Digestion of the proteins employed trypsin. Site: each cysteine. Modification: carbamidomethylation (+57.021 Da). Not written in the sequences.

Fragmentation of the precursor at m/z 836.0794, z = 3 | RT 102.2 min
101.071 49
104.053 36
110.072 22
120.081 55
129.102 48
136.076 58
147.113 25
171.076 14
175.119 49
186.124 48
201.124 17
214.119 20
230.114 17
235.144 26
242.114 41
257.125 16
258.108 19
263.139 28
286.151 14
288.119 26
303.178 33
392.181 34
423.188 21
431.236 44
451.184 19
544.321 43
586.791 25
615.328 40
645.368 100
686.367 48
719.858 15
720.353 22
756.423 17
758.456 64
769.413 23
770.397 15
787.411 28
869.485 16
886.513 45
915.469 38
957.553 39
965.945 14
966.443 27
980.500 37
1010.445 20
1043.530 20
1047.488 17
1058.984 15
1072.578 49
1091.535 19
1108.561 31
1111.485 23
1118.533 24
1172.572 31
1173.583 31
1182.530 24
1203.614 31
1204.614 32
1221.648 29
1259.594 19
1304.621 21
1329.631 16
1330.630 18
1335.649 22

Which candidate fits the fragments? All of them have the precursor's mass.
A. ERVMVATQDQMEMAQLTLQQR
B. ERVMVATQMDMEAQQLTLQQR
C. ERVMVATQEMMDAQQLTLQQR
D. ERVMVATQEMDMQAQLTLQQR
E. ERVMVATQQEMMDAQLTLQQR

Candidate E: ERVMVATQQEMMDAQLTLQQR. Count of matched b and y ions: 13 for A, 12 for B, 12 for C, 13 for D and 18 for E.

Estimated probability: 0.99
Peak labels: [(101.071, "imm Q"), (104.053, "imm M"), (175.119, "y1"), (230.114, "int(TQ)"), (257.125, "int(QQ)"), (258.108, "int(QE)"), (286.151, "b2"), (303.178, "y2"), (431.236, "y3"), (544.321, "y4"), (586.791, "b10++"), (615.328, "b5"), (645.368, "y5"), (686.367, "b6"), (758.456, "y6"), (787.411, "b7"), (869.485, "y7-NH3"), (886.513, "y7"), (915.469, "b8"), (957.553, "y8"), (1043.530, "b9"), (1072.578, "y9"), (1172.572, "b10"), (1173.583, "b10 13C"), (1203.614, "y10"), (1204.614, "y10 13C")]